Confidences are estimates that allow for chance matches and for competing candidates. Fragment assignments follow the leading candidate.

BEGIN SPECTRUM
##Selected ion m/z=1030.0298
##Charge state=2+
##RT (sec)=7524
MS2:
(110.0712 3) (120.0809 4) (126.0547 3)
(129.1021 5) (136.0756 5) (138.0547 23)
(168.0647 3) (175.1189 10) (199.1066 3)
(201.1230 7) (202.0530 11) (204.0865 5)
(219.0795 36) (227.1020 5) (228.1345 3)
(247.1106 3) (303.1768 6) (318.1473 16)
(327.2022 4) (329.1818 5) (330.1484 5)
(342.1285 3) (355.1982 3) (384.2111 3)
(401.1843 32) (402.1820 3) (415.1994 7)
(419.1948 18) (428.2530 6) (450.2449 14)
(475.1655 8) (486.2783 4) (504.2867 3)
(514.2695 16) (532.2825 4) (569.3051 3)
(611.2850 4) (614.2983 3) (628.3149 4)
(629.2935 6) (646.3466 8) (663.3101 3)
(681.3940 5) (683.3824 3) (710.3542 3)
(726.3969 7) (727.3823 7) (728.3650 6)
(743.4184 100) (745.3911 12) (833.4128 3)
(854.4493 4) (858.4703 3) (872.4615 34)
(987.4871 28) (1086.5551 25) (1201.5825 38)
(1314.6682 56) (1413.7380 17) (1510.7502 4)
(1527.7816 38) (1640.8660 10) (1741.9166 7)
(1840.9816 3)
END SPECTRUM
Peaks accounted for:
175.12 → y1
303.18 → y2
450.24 → y3
743.42 → y6
872.46 → y7
987.49 → y8
1086.56 → y9
1201.58 → y10
1314.67 → y11
1413.74 → y12
1527.78 → y13
1640.87 → y14
1741.92 → y15
1840.98 → y16
219.08 → b2
318.15 → b3
419.19 → b4
532.28 → b5
745.39 → b7
858.47 → b8
1510.75 → b14
726.40 → y6-NH3
854.45 → y7-H2O
355.20 → b4-CH4SO
401.18 → b4-H2O
514.27 → b5-H2O
628.31 → b6-H2O
629.29 → b6-NH3
681.39 → b7-CH4SO
727.38 → b7-H2O
728.37 → b7-NH3
504.29 → a5
199.11 → internal-EP-CO
201.12 → internal-VT
227.10 → internal-EP
228.13 → internal-IN
247.11 → internal-M[Oxidation]V
327.20 → internal-INV
329.18 → internal-TIN
342.13 → internal-DEP
428.25 → internal-VTIN
569.31 → internal-PPVFQ
120.08 → immonium F
Hits:
#1 AM[Oxidation]VTINVLDVDEPPVFQR 99%
Calculated monoisotopic mass: 2058.0456 Da | Error: -0.3 ppm | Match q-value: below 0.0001 | From protein: Cadherin-5 (Cdh5, P55284) | Organism: Mus musculus

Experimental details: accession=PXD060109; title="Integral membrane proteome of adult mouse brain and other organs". Taxon: Mus musculus. Sample details: genotype: wild type; material: lung; extract: integral membrane fraction (carbonate-extracted); time: adult. The proteins were cleaved with trypsin.